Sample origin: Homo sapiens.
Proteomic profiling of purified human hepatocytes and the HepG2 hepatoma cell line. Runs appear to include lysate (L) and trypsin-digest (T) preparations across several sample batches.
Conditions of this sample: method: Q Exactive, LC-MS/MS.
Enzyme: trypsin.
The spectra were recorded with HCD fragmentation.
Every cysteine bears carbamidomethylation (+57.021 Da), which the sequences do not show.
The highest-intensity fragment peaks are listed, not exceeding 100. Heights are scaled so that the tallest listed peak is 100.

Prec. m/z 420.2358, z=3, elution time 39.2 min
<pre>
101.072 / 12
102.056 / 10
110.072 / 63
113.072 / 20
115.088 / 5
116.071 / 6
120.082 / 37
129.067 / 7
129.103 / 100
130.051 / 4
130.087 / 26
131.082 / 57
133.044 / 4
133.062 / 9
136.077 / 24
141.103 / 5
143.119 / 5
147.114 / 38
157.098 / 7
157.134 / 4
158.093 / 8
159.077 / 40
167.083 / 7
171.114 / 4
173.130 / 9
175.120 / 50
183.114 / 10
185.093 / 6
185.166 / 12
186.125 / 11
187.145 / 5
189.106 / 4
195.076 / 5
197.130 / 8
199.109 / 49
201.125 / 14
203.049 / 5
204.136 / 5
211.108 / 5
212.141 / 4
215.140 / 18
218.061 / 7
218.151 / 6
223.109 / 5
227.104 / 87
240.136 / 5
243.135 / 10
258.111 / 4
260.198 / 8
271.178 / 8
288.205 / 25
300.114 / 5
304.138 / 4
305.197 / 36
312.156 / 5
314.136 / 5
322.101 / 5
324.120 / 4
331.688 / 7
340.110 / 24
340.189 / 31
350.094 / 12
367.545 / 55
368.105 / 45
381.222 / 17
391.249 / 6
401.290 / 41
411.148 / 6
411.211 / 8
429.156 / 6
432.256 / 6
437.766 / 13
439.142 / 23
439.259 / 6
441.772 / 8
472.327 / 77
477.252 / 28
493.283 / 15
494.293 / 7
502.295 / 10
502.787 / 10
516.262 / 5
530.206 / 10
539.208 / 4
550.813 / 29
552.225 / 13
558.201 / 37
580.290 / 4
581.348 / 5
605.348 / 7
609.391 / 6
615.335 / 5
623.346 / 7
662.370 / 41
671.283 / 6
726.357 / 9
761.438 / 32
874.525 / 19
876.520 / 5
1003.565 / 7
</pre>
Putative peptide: ASPEIVGKGCLK (very strong, 99%)
Modifications: only the fixed ones; Molecular formula: C54H95N15O17S; Calculated monoisotopic mass: 1257.6751 Da; Precursor mass error: +8.3 ppm; Share of listed intensity explained: 36%
Peak assignments: y(1)-H2O (129.103), a(2) (131.082), y(10)³⁺ (367.545), y(6) (662.370), b(2) (159.077), y(1) (147.114), y(7) (761.438), int PEI (340.189), y(10)²⁺ (550.813), y(4) (477.252), y(1)-NH3 (130.087), y(8) (874.525), y(7)²⁺ (381.222), y(9)-H2O²⁺ (493.283), y(8)²⁺ (437.766), E immonium (102.056), y(2) (260.198), y(6)²⁺ (331.688), y(5) (605.348), y(9) (1003.565), int PEIV (439.259), int SPE (314.136), C(cam) immonium (133.044)